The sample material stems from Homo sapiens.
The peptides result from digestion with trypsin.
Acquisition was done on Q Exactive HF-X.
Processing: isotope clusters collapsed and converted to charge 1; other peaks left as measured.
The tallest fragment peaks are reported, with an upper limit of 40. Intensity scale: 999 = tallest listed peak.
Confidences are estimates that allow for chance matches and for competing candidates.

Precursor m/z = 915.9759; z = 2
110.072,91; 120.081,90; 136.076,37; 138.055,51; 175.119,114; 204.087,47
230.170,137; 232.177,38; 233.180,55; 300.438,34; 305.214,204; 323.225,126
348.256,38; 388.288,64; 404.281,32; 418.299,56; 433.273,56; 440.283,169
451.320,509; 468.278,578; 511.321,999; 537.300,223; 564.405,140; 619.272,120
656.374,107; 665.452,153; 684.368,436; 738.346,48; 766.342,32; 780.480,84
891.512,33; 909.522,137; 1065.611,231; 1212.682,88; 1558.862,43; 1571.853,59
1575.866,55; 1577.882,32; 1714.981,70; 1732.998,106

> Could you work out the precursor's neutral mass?
Computed: 1829.937 Da. Method: (m/z − 1.00728) × 2.

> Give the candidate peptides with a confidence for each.
(tmtpro)-YC(triox)FGVEDTLK(tmtpro) (90%)

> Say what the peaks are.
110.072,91 ?; 120.081,90 imm F; 136.076,37 imm Y; 138.055,51 ?; 175.119,114 ?; 204.087,47 ?
230.170,137 ?; 232.177,38 ?; 233.180,55 ?; 300.438,34 ?; 305.214,204 cleaved tag; 323.225,126 ?
348.256,38 ?; 388.288,64 ?; 404.281,32 ?; 418.299,56 ?; 433.273,56 ?; 440.283,169 a1
451.320,509 y1; 468.278,578 b1; 511.321,999 ?; 537.300,223 ?; 564.405,140 y2; 619.272,120 b2
656.374,107 ?; 665.452,153 y3; 684.368,436 ?; 738.346,48 a3; 766.342,32 b3; 780.480,84 y4
891.512,33 y5-18; 909.522,137 y5; 1065.611,231 y7; 1212.682,88 y8; 1558.862,43 ?; 1571.853,59 ?
1575.866,55 ?; 1577.882,32 ?; 1714.981,70 ?; 1732.998,106 ?

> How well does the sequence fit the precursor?
Using the theoretical m/z of 915.9756, one obtains an error of +0.3 ppm.